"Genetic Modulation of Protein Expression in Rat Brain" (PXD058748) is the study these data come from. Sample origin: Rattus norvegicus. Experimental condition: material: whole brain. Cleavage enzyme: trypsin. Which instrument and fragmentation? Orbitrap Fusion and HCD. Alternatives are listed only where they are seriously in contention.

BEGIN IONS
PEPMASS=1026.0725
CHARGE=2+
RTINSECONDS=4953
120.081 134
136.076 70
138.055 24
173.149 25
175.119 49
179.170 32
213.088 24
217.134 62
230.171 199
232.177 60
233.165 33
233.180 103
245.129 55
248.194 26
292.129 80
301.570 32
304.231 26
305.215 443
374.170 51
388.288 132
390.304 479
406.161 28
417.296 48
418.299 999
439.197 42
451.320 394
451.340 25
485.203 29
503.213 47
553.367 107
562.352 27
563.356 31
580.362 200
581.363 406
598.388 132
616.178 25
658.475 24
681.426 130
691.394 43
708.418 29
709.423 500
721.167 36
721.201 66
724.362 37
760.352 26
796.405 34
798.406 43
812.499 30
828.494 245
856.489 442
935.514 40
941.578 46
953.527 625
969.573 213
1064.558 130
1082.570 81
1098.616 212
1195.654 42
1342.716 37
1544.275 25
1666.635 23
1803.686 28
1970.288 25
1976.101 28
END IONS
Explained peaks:
ion	m/z
y1 +K(tmtpro)	451.320
y2 +E	580.362
y5 +PFE	953.527
y6 +E	1082.570
b1 +(tmtpro)-L	418.299
b2 +Y	581.363
b3 +Q	709.423
b4 +F	856.489
b5 +I	969.573
b6 +E	1098.616
y2-H2O	562.352
y3-H2O	691.394
y5-H2O	935.514
y6-H2O	1064.558
b2-H2O	563.356
a1	390.304
a2	553.367
a3	681.426
a4	828.494
a5	941.578
PF-CO internal	217.134
PF internal	245.129
YQ internal	292.129
EPF internal	374.170
FEE internal	406.161
YQF internal	439.197
EPFE internal	503.213
immonium F	120.081
immonium Y	136.076
tag ion	305.215
Candidate: (tmtpro)-LYQFIEPFEEK(tmtpro)
Match confidence: confident, 99%
PTMs: a TMTpro tag on the N-terminus and a TMTpro tag on K11
Formula: C86[13C]14H149N15[15N]4O26
Calculated mass: 2050.1272 Da
Error: +1.6 ppm
Source protein: CCR4-NOT transcription complex subunit 10 (Cnot10, Q5XIA4)
Protein's organism: Rattus norvegicus
Residues whose order the peaks leave open: P7-E9